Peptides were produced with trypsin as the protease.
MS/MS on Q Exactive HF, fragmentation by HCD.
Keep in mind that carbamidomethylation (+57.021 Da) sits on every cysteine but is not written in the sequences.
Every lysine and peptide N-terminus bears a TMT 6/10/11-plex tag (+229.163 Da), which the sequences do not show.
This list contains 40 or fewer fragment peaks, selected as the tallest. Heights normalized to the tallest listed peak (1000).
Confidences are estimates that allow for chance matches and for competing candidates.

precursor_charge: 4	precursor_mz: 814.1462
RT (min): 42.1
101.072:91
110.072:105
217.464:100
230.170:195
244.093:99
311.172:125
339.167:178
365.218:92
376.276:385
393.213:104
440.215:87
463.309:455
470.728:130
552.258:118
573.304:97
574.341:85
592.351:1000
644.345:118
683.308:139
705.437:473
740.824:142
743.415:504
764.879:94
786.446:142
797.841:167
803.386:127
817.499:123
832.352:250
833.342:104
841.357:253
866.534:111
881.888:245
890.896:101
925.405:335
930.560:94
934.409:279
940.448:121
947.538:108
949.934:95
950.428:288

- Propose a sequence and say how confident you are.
  1. DSGQWHYFDDNSVSPVNENQIESK	0.99

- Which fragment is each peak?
  376.276  y1
463.309  y2
592.351  y3
705.437  y4
947.538  y6
803.386  b5
940.448  b6
470.728  b6 2+
552.258  b7 2+
683.308  b9 2+
740.824  b10 2+
797.841  b11 2+
841.357  b12 2+
890.896  b13 2+
934.409  b14 2+
574.341  y3-H2O
832.352  b12-H2O 2+
881.888  b13-H2O 2+
925.405  b14-H2O 2+
244.093  int(NE)
311.172  int(PVN)
440.215  int(PVNE)
101.072  imm Q
110.072  imm H
230.170  cleaved tag

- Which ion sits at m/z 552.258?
  The ion at m/z 552.258 is b7 2+, corresponding to the first 7 residues (DSGQWHY), charge 2+.

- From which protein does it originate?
  Ubiquitin carboxyl-terminal hydrolase 11 (Usp11, Q5D006), residues 856 to 879.

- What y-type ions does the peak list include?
  y1, y2, y3, y4 and y6.